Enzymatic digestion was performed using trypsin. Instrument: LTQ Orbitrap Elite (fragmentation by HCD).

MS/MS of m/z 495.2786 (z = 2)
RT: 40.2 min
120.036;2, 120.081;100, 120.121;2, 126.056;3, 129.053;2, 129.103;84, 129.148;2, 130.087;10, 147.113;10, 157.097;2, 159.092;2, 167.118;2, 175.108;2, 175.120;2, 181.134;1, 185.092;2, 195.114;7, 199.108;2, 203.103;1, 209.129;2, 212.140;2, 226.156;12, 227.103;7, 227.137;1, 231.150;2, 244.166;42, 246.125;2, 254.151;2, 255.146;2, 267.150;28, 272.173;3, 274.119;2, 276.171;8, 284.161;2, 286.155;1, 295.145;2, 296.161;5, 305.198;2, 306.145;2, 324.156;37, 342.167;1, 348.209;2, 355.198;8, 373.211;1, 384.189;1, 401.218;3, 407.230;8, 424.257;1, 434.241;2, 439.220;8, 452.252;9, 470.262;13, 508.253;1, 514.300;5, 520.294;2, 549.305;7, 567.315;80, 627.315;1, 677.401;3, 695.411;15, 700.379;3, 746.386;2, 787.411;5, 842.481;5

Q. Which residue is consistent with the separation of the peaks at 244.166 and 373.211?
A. The difference is 129.045, which corresponds to glutamate (E), residue mass 129.043.

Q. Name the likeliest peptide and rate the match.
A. FFKPPEPK
Match confidence: 99%
Runners-up: none

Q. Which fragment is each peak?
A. 120.081: imm F | 129.103: y1-H2O | 130.087: y1-NH3 | 147.113: y1 | 167.118: int. PP-CO | 195.114: int. PP | 199.108: int. PE-CO | 226.156: y2-H2O | 227.103: int. PE | 227.137: y2-NH3 | 244.166: y2 | 267.150: a2 | 276.171: int. FK | 284.161: y5^2+ | 295.145: b2 | 306.145: int. PPE-H2O | 324.156: int. PPE | 348.209: y6^2+ | 355.198: y3-H2O | 373.211: y3 | 452.252: y4-H2O | 470.262: y4 | 520.294: b4 | 549.305: y5-H2O | 567.315: y5 | 677.401: y6-H2O | 695.411: y6 | 746.386: b6 | 842.481: y7

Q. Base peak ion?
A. Ion imm F is the peak at m/z 120.081: the immonium ion of phenylalanine.